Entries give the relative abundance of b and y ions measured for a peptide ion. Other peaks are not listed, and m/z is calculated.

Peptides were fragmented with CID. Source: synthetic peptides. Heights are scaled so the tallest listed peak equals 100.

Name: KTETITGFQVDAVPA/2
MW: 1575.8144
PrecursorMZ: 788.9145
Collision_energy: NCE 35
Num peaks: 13
573.324 8 b5
646.330 11 b12^2
674.372 3 b6
695.864 42 b13^2
699.367 10 y7
731.393 2 b7
744.391 10 b14^2
878.462 6 b8
1004.505 2 y10
1006.520 1 b9
1105.589 2 b10
1291.653 4 b12
1390.721 100 b13

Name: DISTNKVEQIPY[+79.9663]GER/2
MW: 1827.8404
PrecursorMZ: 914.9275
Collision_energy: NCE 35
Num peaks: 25
361.183 1 y3
531.241 2 b5
604.213 2 y4
649.811 3 y10^2
659.336 4 b6
701.265 100 y5
706.832 4 y11^2
734.840 1 b12^2
757.356 7 y12^2
758.404 15 b7
800.872 21 y13^2
814.349 21 y6
827.872 1 b14^2
857.414 35 y14^2
887.447 13 b8
942.408 1 y7
1015.505 6 b9
1071.451 13 y8
1128.589 31 b10
1170.519 24 y9
1225.642 1 b11
1298.614 4 y10
1412.657 2 y11
1468.672 1 b12
1654.736 3 b14

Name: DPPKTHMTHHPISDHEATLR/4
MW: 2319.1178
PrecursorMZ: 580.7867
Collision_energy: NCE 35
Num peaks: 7
363.698 12 y6^2
460.288 12 y4
569.796 12 y10^2
589.330 12 y5
671.002 12 y17^3
703.353 100 y18^3
740.362 25 b13^2

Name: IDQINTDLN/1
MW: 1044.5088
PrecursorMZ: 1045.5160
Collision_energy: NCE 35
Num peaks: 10
357.177 4 b3
470.261 4 b4
576.262 12 y5
584.304 10 b5
685.352 11 b6
689.346 6 y6
800.378 44 b7
817.405 5 y7
913.463 100 b8
932.432 2 y8

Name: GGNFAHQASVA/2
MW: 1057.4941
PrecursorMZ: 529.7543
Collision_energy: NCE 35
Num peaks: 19
189.123 5 y2
229.093 2 b3
276.155 2 y3
356.662 1 b7^2
376.162 2 b4
435.696 9 b9^2
447.199 2 b5
472.733 4 y9^2
475.251 2 y5
485.230 100 b10^2
501.244 8 y10^2
584.258 2 b6
612.310 3 y6
683.347 4 y7
712.316 2 b7
783.353 14 b8
830.416 2 y8
870.385 21 b9
969.454 2 b10

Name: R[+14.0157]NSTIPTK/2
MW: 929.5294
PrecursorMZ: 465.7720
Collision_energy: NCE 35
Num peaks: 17
147.113 5 y1
229.652 2 y4^2
248.160 7 y2
285.167 2 b2
323.692 2 y6^2
342.195 2 b6^2
345.213 64 y3
372.199 3 b3
392.719 3 b7^2
458.297 4 y4
473.247 4 b4
559.345 5 y5
586.331 100 b5
646.377 4 y6
683.383 1 b6
760.420 3 y7
784.431 21 b7

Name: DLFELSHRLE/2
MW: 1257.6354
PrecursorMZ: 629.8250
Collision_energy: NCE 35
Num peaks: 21
229.118 13 b2
261.145 9 y2
321.172 2 y5^2
376.187 19 b3
377.714 7 y6^2
417.246 35 y3
442.235 19 y7^2
499.756 91 b8^2
505.229 33 b4
515.769 65 y8^2
554.305 52 y4
556.298 72 b9^2
572.311 41 y9^2
618.313 21 b5
641.337 100 y5
705.345 7 b6
754.421 85 y6
842.404 8 b7
883.463 50 y7
998.505 14 b8
1030.532 17 y8

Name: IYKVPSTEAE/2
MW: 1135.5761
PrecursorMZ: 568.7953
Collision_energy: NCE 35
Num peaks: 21
219.098 11 y2
277.155 22 b2
348.140 5 y3
395.229 2 b7^2
405.250 26 b3
430.722 2 y8^2
449.188 4 y4
459.750 8 b8^2
495.269 27 b9^2
504.318 73 b4
512.253 15 y9^2
536.220 15 y5
601.371 8 b5
633.273 98 y6
688.403 5 b6
732.341 55 y7
789.451 8 b7
860.436 100 y8
918.493 27 b8
989.530 20 b9
1023.499 17 y9

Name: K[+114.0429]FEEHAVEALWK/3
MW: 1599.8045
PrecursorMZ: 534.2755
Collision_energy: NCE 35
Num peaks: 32
259.160 2 y4^2
323.682 3 y5^2
333.192 25 y2
373.216 7 y6^2
390.214 19 b2
393.182 100 b5^2
408.734 11 y7^2
428.701 70 b6^2
446.276 12 y3
477.264 44 y8^2
478.235 39 b7^2
517.313 47 y4
519.256 78 b3
541.785 14 y9^2
542.757 11 b8^2
578.275 34 b9^2
606.306 64 y10^2
634.817 23 b10^2
646.356 81 y5
648.299 22 b4
679.841 89 y11^2
727.857 26 b11^2
745.424 95 y6
785.358 8 b5
816.461 76 y7
856.395 5 b6
953.520 3 y8
955.463 4 b7
1082.563 2 y9
1155.543 3 b9
1211.605 2 y10
1268.627 6 b10

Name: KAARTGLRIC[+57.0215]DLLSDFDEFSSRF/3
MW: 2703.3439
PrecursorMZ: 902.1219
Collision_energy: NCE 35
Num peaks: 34
409.219 1 y3
427.278 2 b4
427.770 4 b8^2
484.312 1 b9^2
496.251 3 y4
528.325 2 b5
564.327 3 b10^2
621.840 65 b11^2
643.320 16 y5
678.382 4 b12^2
698.431 3 b7
731.846 2 y12^2
734.924 6 b13^2
772.362 54 y6
778.440 3 b14^2
835.954 100 b15^2
854.532 5 b8
869.375 7 y14^2
887.389 14 y7
909.488 3 b16^2
967.616 91 b9
1031.523 30 b18^2
1034.458 45 y8
1089.020 2 y18^2
1105.057 5 b19^2
1139.544 14 y19^2
1148.573 4 b20^2
1149.485 7 y9
1192.089 2 b21^2
1236.517 12 y10
1253.113 2 y21^2
1270.140 3 b22^2
1349.601 5 y11
1462.685 27 y12

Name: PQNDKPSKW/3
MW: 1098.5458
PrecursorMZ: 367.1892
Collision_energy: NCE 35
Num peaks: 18
205.097 12 y1
226.119 30 b2
259.142 88 y4^2
292.145 7 b5^2
323.190 26 y5^2
333.192 5 y2
340.162 12 b3
380.703 2 y6^2
384.188 1 b7^2
420.224 12 y3
437.725 37 y7^2
448.235 47 b8^2
455.188 48 b4
501.754 24 y8^2
517.277 100 y4
583.283 13 b5
645.372 1 y5
767.368 1 b7

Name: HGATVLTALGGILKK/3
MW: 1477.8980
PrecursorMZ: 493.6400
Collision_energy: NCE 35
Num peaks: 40
147.113 3 y1
184.090 4 b4^2
195.088 4 b2
233.624 5 b5^2
266.125 1 b3
275.208 4 y2
279.702 2 y5^2
290.166 3 b6^2
308.213 7 y6^2
340.690 15 b7^2
364.755 26 y7^2
367.172 65 b4
376.208 7 b8^2
388.292 5 y3
400.274 8 y8^2
432.751 10 b9^2
450.797 32 y9^2
461.261 4 b10^2
466.241 24 b5
501.376 4 y4
507.340 2 y10^2
546.314 7 b12^2
556.874 2 y11^2
558.397 23 y5
579.325 24 b6
602.856 2 b13^2
607.398 8 y12^2
615.419 100 y6
642.916 11 y13^2
666.904 3 b14^2
671.427 43 y14^2
680.373 11 b7
728.503 27 y7
751.410 41 b8
799.540 14 y8
864.494 2 b9
900.588 10 y9
978.537 4 b11
1091.621 4 b12
1204.705 5 b13